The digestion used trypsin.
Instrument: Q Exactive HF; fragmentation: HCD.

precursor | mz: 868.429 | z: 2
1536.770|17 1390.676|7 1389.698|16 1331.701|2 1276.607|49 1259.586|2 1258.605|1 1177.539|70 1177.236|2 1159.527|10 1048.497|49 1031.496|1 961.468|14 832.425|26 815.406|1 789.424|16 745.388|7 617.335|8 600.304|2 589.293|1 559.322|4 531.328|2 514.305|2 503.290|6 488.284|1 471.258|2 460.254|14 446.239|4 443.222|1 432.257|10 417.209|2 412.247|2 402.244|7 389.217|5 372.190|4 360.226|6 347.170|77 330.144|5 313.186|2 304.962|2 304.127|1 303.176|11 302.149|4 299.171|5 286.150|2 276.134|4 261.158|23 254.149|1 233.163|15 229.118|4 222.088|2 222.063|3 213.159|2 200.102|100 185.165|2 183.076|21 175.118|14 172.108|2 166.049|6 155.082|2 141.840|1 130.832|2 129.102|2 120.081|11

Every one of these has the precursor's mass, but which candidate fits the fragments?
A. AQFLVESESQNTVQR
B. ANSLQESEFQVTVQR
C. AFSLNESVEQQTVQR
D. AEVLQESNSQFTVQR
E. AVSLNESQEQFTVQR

The answer is A. The b and y ion matches total 17 for A, 4 for B, 4 for C, 4 for D and 4 for E.

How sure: 99%
Assigned peaks:
| m/z | ion |
|---|---|
| 175.12 | y1+ +R |
| 303.18 | y2+ +Q |
| 402.24 | y3+ +V |
| 503.29 | y4+ +T |
| 617.34 | y5+ +N |
| 745.39 | y6+ +Q |
| 832.43 | y7+ +S |
| 961.47 | y8+ +E |
| 1048.50 | y9+ +S |
| 1177.54 | y10+ +E |
| 1276.61 | y11+ +V |
| 1389.70 | y12+ +L |
| 1536.77 | y13+ +F |
| 200.10 | b2+ +AQ |
| 347.17 | b3+ +F |
| 460.25 | b4+ +L |
| 559.32 | b5+ +V |
| 286.15 | y2-NH3+ |
| 600.30 | y5-NH3+ |
| 1159.53 | y10-H2O+ |
| 1258.61 | y11-H2O+ |
| 1259.59 | y11-NH3+ |
| 183.08 | b2-NH3+ |
| 330.14 | b3-NH3+ |
| 443.22 | b4-NH3+ |
| 172.11 | a2+ |
| 432.26 | a4+ |
| 531.33 | a5+ |
| 185.17 | int LV-CO |
| 213.16 | int LV |
| 229.12 | int VE |
| 233.16 | int FL-CO |
| 261.16 | int FL |
| 276.13 | int QF |
| 360.23 | int FLV |
| 389.22 | int QFL |
| 488.28 | int QFLV |
| 120.08 | immonium F |